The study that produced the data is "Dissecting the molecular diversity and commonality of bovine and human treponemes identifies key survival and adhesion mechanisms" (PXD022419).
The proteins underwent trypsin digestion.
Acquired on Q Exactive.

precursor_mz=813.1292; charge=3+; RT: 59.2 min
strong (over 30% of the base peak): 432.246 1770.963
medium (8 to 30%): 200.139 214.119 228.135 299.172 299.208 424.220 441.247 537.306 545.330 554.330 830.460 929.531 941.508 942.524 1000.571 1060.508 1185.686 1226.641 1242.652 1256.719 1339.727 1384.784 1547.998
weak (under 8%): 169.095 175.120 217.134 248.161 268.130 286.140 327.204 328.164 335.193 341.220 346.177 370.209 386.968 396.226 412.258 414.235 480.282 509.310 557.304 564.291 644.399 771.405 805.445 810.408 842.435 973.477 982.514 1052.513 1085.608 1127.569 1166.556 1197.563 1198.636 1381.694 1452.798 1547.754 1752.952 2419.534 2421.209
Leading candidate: AAAINIIPSTTGAAK[Carbamidomethyl]AVGEVLPSTK
Confidence: fairly confident
Mods: carbamidomethylation on K15 | Calculated mass: 2436.3588 Da | Error: +2.9 ppm | Cleavages seen: 16 of 24 | Residues whose order the peaks leave open: P8-T11, G12-A13, G18-E19, T24-K25
What each peak is:
- internal IN-CO, 200.14
- b3, 214.12
- internal IN, 228.14
- y2, 248.16
- internal PST-H2O, 268.13
- internal PST, 286.14
- internal AIN, 299.17
- a4, 299.21
- b4, 327.20
- y3, 335.19
- internal INI, 341.22
- internal AAIN, 370.21
- internal AINI, 412.26
- y4-H2O, 414.24
- b5-NH3, 424.22
- y4, 432.25
- b5, 441.25
- b6-NH3, 537.31
- y5, 545.33
- b6, 554.33
- y6, 644.40
- y8, 830.46
- y9, 929.53
- y19 2+, 942.52
- y10, 1000.57
- y11, 1185.69
- y12, 1256.72
- y14, 1384.78
- y18-H2O, 1752.95
- y18, 1770.96